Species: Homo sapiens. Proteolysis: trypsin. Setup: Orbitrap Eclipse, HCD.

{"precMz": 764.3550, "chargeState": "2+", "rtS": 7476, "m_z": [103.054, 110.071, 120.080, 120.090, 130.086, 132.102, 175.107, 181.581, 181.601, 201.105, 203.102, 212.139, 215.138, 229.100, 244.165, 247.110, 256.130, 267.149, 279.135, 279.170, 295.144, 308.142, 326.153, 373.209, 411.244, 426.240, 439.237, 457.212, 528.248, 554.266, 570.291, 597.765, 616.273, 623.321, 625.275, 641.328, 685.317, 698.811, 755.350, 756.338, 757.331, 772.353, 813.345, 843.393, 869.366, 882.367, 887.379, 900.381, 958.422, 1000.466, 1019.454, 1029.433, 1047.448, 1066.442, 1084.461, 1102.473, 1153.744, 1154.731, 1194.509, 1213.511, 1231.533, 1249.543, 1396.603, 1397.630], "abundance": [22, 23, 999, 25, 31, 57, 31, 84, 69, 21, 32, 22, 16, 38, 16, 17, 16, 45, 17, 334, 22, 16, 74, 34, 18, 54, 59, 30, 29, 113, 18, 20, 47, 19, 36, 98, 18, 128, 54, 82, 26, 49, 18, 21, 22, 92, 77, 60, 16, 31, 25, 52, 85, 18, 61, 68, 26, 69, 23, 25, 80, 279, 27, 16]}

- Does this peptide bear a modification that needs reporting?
  None.

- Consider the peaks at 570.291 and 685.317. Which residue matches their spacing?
  Spacing 115.026 -> aspartate (D), residue mass 115.027.

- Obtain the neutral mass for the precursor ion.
  Result 1526.695 Da; calc: (m/z − 1.00728) × 2.

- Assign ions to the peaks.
  132.10 y1 | 279.17 y2 | 426.24 y3 | 570.29 y5 | 685.32 y6 | 772.35 y7 | 887.38 y8 | 1000.47 y9 | 203.10 b2 | 528.25 b5 | 641.33 b6 | 843.39 b8 | 958.42 b9 | 1102.47 b11 | 1249.54 b12 | 1396.60 b13 | 869.37 y8-H2O | 623.32 b6-H2O | 1084.46 b11-H2O | 1231.53 b12-H2O | 175.11 a2 | 755.35 precursor-H2O^2+ | 201.11 internal-PM-CO | 229.10 internal-PM | 267.15 internal-FF-CO | 295.14 internal-FF | 326.15 internal-PPM | 439.24 internal-PPML | 457.21 internal-PMLD | 554.27 internal-PPMLD | 120.08 Imm-F

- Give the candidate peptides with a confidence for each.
  TTPPMLDSDGSFFL [99%]